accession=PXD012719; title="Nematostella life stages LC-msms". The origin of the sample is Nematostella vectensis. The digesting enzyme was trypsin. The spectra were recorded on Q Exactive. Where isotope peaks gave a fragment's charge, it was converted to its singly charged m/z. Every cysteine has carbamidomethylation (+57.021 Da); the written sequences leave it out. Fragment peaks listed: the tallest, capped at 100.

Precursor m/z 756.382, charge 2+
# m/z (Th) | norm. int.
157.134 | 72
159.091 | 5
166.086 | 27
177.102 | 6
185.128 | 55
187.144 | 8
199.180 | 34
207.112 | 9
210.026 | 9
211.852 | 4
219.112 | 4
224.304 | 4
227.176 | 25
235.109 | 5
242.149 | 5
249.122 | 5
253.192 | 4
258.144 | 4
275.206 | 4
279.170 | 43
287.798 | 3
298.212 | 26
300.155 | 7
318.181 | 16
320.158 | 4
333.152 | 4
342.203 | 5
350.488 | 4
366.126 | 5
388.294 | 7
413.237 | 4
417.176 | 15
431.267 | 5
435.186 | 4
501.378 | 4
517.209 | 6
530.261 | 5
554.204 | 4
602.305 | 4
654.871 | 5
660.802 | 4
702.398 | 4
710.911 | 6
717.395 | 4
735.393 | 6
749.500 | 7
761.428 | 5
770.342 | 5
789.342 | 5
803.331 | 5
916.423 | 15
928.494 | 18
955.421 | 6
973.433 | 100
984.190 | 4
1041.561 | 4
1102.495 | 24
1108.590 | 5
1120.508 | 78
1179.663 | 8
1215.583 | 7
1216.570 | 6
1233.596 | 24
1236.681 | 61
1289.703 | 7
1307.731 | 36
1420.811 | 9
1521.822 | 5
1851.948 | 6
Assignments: y1 = 166.086, y2 = 279.170, b2 = 185.128, b3 = 300.155, b5 = 517.209, b9 = 916.423, b10 = 973.433, b11 = 1120.508, b12 = 1233.596, b8-H2O = 770.342, b10-H2O = 955.421, b11-H2O = 1102.495, b12-H2O = 1215.583, b12-NH3 = 1216.570, a2 = 157.134, int. LI-CO = 199.180, int. LI = 227.176, int. LQ = 242.149, int. GFL = 318.181, int. GFLI = 431.267
Proposed peptide: LADGCTGLQGFLIF
Certainty: secure, 99%
PTMs: only the fixed ones
Monoisotopic mass: 1510.7490 Da
Matched intensity: 59%
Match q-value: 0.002
Order taken from the database: L1-A2, G4-C5, T6-Q9